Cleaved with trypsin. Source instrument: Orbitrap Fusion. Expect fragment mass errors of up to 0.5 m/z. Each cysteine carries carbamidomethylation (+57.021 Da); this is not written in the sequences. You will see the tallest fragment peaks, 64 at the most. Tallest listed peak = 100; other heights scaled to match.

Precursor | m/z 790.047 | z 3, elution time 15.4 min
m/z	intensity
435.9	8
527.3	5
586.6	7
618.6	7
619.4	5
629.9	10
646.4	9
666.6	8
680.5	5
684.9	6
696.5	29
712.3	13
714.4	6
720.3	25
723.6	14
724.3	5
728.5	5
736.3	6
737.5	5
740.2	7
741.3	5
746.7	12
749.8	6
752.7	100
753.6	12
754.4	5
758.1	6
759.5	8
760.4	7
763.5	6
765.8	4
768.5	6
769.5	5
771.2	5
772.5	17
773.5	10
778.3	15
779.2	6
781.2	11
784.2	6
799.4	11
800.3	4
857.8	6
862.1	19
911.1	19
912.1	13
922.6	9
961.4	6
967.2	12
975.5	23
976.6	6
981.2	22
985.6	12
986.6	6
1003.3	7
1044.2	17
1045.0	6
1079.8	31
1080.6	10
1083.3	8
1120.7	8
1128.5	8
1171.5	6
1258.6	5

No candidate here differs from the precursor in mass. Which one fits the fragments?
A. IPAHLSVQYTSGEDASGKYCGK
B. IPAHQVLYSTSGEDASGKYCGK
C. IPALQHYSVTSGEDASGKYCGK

Candidate B.

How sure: 99%
Fragment annotation:
527.3	y4
712.3	y6
799.4	y7
435.9	y8^2
985.6	y9
1171.5	y11
1258.6	y12
629.9	y12^2
680.5	y13^2
723.6	y14^2
862.1	y16^2
975.5	y18^2
1044.2	y19^2
696.5	y19^3
1079.8	y20^2
720.3	y20^3
752.7	y21^3
646.4	b6
759.5	b7
922.6	b8
800.3	y7 iso1
986.6	y9 iso1